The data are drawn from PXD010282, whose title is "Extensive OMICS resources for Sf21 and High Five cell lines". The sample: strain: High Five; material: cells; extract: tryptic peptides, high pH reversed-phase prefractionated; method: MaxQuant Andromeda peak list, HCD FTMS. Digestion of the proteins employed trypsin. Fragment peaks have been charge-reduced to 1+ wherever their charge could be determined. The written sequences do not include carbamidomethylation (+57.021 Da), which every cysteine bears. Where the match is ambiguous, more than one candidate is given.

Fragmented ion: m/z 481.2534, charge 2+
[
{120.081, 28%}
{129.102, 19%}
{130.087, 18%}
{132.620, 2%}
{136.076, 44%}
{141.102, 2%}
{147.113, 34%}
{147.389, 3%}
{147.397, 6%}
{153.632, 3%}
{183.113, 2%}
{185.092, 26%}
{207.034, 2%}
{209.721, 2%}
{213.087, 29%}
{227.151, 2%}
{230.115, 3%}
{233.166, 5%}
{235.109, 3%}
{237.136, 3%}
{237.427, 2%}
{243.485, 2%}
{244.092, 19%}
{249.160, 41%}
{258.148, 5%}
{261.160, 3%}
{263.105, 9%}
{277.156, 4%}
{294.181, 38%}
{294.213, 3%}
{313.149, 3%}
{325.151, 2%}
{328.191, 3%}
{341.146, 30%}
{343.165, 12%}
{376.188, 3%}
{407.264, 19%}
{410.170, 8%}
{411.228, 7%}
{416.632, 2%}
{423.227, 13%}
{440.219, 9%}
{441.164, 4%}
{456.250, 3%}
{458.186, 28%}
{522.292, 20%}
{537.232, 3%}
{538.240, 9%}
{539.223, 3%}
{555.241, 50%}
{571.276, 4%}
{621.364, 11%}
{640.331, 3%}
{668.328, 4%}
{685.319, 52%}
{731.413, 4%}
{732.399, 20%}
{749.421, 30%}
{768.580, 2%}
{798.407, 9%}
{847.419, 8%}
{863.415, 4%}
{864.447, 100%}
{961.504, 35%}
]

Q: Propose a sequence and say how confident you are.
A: PDQVDIFK, probability 0.99

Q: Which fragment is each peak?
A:
m/z 120.08: immonium F
m/z 129.10: y1-H2O
m/z 130.09: y1-NH3
m/z 147.11: y1
m/z 185.09: a2
m/z 213.09: b2
m/z 233.17: internal IF-CO
m/z 244.09: internal DQ
m/z 261.16: internal IF
m/z 277.16: y2-NH3
m/z 294.18: y2
m/z 313.15: a3
m/z 341.15: b3
m/z 343.17: internal DQV
m/z 376.19: internal DIF
m/z 407.26: y3
m/z 440.22: b4
m/z 458.19: internal DQVD
m/z 522.29: y4
m/z 537.23: b5-H2O
m/z 555.24: b5
m/z 621.36: y5
m/z 640.33: a6
m/z 668.33: b6
m/z 731.41: y6-H2O
m/z 732.40: y6-NH3
m/z 749.42: y6
m/z 847.42: y7-NH3
m/z 864.45: y7
m/z 961.50: p

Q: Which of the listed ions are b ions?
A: b2, b3, b4, b5 and b6.